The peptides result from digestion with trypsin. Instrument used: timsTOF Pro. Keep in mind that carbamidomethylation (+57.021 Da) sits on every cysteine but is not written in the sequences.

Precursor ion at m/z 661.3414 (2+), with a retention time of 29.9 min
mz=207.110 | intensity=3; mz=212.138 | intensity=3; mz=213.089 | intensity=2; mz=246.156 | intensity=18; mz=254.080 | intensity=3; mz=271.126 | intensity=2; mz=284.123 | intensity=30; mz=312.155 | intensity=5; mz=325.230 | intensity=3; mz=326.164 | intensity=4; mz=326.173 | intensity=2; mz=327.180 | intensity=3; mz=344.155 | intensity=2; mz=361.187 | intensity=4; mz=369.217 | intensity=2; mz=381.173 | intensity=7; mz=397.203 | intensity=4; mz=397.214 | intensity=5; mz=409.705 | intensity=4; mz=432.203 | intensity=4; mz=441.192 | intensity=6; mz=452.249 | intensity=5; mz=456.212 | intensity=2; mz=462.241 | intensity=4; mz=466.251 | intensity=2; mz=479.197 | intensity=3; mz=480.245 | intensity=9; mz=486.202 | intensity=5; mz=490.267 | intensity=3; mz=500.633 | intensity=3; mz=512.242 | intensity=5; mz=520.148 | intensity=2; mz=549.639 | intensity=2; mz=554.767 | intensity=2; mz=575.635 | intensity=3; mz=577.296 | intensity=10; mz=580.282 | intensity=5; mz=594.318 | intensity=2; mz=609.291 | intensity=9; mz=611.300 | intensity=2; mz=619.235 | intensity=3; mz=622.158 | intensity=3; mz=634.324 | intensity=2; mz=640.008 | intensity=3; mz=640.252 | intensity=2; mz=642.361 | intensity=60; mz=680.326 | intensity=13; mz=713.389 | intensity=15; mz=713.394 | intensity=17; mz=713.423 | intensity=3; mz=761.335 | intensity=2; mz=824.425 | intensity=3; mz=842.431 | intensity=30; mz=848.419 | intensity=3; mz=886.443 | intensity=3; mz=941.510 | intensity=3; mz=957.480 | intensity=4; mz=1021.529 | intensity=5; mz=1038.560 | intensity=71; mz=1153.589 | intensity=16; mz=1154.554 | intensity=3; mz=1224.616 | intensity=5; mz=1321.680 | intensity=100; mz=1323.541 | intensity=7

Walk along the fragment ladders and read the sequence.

Charge 2+ and m/z 661.3414 put the neutral mass of the precursor at 1320.668 Da.

y ions read from the C-terminal end; the starting point is water plus a proton (19.018):
y2 246.156: +227.138 = a gap consistent with A + R, or L/I + N, or Q + V
y3 361.187: +115.031 = D
y? 642.361: +281.174 = a stretch of undetermined residues
y? 713.394: +71.033 = A
y? 842.431: +129.037 = E
y? 941.510: +99.079 = V
y? 1038.560: +97.050 = P
y? 1153.589: +115.029 = D
y? 1224.616: +71.027 = A
Remaining mass between the last y ion and MH+: 97.06 = P

b series, read from the N-terminus, beginning at a proton (1.007):
b? 284.123: +283.116 = a gap consistent with P + W
b? 381.173: +97.050 = P
b? 480.245: +99.072 = V
b? 609.291: +129.046 = E
b? 680.326: +71.035 = A
b? 848.419: +168.093 = a gap consistent with A + P

Joining the ladders at b 848.419 and y 361.187: 113.08 = L/I

Partial sequence: PADPVEA[168.093]LD[227.138]. Any L could be I.

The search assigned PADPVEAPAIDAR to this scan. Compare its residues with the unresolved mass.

The gap of 168.093 is PA, calculated 168.090.
The gap of 227.138 is AR, calculated 227.138.
The peptide's calculated mass is 1320.667 Da.

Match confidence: 0.99
Peak labels: {"213.089": "DP internal", "246.156": "y2", "284.123": "b3", "312.155": "DPV internal", "326.173": "PVE internal", "344.155": "y3-NH3", "361.187": "y3", "381.173": "b4", "452.249": "a5", "462.241": "b5-H2O", "480.245": "b5", "577.296": "y11^2", "609.291": "b6", "642.361": "y6", "680.326": "b7", "713.394": "y7", "824.425": "y8-H2O", "842.431": "y8", "848.419": "b9", "941.510": "y9", "1021.529": "y10-NH3", "1038.560": "y10", "1153.589": "y11", "1224.616": "y12", "1321.680": "parent"}